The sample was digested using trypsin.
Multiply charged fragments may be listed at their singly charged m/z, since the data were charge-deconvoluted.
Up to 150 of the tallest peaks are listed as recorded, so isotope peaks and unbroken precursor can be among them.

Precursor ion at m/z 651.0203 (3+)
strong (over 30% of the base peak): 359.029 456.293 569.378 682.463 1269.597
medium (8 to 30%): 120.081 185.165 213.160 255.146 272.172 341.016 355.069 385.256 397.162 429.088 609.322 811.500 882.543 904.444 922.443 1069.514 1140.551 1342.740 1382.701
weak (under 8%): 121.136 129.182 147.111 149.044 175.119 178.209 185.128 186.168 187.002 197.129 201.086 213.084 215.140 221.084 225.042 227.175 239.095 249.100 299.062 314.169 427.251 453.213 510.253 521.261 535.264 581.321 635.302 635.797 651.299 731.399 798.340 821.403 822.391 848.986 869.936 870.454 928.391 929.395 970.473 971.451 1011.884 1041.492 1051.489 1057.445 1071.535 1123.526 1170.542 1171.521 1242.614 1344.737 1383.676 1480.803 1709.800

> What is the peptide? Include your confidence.
VLMQHPDTFAEILAIPR
Estimated probability: 99%
Not ruled out: none found

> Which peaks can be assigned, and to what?
- 569.38: y5
- 456.29: y4
- 1269.60: b11
- 682.46: y6
- 1342.74: y12
- 1140.55: b10
- 811.50: y7
- 385.26: y3
- 272.17: y2
- 185.17: a2
- 609.32: b5
- 1069.51: b9
- 255.15: y2-NH3
- 882.54: y8
- 922.44: b8
- 213.16: b2
- 397.16: int. MQH
- 120.08: immonium F
- 904.44: b8-H2O
- 581.32: a5
- 175.12: y1
- 201.09: int. AE
- 635.80: b11^2+ isotope
- 535.26: b9^2+
- 731.40: y13-H2O^2+
- 227.18: int. IL
- 821.40: b7
- 635.30: b11^2+
- 186.17: a2 isotope
- 314.17: int. AEI
- 453.21: b8-NH3^2+
- 1123.53: b10-NH3
- 510.25: int. LMQH
- 185.13: int. LA

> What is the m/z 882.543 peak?
It is y8 at m/z 882.543: the last 8 residues (AEILAIPR), charge 1+.

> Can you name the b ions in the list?
b2, b5, b7, b8, b9, b10 and b11.

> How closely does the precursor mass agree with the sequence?
Error -0.3 ppm vs. calculated m/z 651.0205.

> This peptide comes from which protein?
Speckle targeted PIP5K1A-regulated poly(A) polymerase-like (LOC113496117, A0A7E5VRX5, Trichoplusia ni), residues 274 to 290.